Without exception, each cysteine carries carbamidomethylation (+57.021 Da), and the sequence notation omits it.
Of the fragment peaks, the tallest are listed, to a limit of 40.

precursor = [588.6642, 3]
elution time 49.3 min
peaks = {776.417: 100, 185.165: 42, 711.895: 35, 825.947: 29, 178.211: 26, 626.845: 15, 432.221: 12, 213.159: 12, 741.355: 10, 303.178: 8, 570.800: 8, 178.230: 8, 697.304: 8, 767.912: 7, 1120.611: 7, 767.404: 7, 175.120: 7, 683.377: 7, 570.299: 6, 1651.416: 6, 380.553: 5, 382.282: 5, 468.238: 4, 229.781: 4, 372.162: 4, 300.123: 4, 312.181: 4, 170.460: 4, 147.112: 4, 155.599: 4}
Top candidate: IVEGILK[GG]RPPDEQR
Conf.: near certain
Modifications: a diglycine remnant of ubiquitin on K7
Elemental formula: C76H130N24O24
Precursor mass error: +1.0 ppm
Share of listed intensity explained: 76%
Observed mass: 1762.971 Da
Order not fixed by the main ion series: K7-R8, P9-D11
Fragment matches: {"y1": 175.120, "y2": 303.178, "y3": 432.221, "y6": 741.355, "y8^2+": 570.299, "y9^2+": 626.845, "y10^2+": 683.377, "y11^2+": 711.895, "y12^2+": 776.417, "y13^2+": 825.947, "b2": 213.159, "y12-18^2+": 767.404, "y12-17^2+": 767.912, "a2": 185.165, "y8^2+ iso1": 570.800}

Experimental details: Organism: Homo sapiens. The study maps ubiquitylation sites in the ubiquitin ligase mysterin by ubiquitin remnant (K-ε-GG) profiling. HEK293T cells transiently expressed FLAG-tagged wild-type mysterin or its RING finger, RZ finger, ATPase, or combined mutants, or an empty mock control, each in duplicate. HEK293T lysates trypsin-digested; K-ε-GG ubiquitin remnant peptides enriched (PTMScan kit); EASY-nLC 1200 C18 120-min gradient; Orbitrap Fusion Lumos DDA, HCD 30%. Experimental condition: strain: HEK293T; material: cells; genotype: mysterin RING finger and ATPase mutant (H4014N/K2426A/K2775A) overexpression; extract: K-ε-GG ubiquitin remnant peptide enrichment. Digestion was done with trypsin. Mass spectrometer Orbitrap Fusion Lumos, fragmentation HCD.